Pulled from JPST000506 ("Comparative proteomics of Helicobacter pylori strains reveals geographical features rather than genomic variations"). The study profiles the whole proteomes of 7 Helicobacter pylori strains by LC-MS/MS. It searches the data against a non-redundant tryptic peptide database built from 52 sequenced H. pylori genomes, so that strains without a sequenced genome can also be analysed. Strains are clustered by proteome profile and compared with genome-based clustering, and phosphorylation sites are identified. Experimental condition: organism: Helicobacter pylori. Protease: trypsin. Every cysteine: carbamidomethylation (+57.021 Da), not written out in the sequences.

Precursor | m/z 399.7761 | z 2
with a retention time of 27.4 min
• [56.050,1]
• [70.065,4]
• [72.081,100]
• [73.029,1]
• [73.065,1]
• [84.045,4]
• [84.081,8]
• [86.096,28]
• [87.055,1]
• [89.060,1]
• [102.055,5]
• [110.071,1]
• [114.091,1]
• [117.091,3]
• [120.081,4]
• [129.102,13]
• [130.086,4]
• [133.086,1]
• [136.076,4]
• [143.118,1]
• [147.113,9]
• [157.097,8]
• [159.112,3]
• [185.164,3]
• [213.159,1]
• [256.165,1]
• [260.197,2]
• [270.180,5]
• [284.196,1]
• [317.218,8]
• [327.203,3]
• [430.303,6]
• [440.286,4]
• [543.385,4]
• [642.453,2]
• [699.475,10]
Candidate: VGVLIGIK
Est. probability: 99%
Formula: C38H71N9O9; Mass error: +0.2 ppm; Bonds covered: 7 of 7; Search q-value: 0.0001; Protein: Elongation factor Ts (tsf, P55975); Location: 164-171; Taxon: Helicobacter pylori
Annotated peaks:
V immonium	72.08
K-NH3 immonium	84.08
L/I immonium	86.10
a2	129.10
y1-NH3	130.09
y1	147.11
b2	157.10
VL-CO internal	185.16
VL internal	213.16
b3	256.17
y2	260.20
GVL internal	270.18
LIG internal	284.20
y3	317.22
y4	430.30
y5	543.39
y6	642.45
y7	699.48